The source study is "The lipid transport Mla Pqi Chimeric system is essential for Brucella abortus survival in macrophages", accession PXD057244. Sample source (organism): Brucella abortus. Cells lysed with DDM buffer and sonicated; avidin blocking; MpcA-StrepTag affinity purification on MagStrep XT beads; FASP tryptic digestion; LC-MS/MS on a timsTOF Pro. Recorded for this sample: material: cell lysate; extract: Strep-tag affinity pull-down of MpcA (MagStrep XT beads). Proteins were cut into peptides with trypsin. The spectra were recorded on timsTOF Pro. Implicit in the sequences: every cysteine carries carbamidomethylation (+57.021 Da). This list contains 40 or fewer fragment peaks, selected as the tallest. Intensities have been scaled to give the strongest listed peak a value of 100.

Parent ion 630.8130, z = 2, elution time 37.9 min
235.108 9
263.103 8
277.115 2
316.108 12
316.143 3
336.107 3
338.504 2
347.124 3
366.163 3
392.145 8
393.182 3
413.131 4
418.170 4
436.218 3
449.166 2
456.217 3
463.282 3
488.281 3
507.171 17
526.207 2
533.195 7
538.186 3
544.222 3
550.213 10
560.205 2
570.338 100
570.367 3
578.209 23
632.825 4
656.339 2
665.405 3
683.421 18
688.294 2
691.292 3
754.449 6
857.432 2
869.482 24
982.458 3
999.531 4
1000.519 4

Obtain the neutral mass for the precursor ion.
1259.611 Da, the result of (m/z minus 1.00728) times 2.

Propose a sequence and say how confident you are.
DFEDAIPLANR 99%

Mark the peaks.
570.34: y5
869.48: y8
578.21: b5
683.42: y6
507.17: b4
550.21: a5
235.11: a2
263.10: b2
392.15: b3
754.45: y7
691.29: b6
560.21: b5-H2O

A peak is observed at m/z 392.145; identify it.
m/z 392.145 is identified as b3, representing the first 3 residues (DFE), charge 1+.

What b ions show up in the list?
b2, b3, b4, b5 and b6.

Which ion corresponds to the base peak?
Ion y5 is the peak at m/z 570.338: the last 5 residues (PLANR), charge 1+.

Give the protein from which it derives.
Histidinol dehydrogenase (hisD, Q57F99), residues 313 to 323.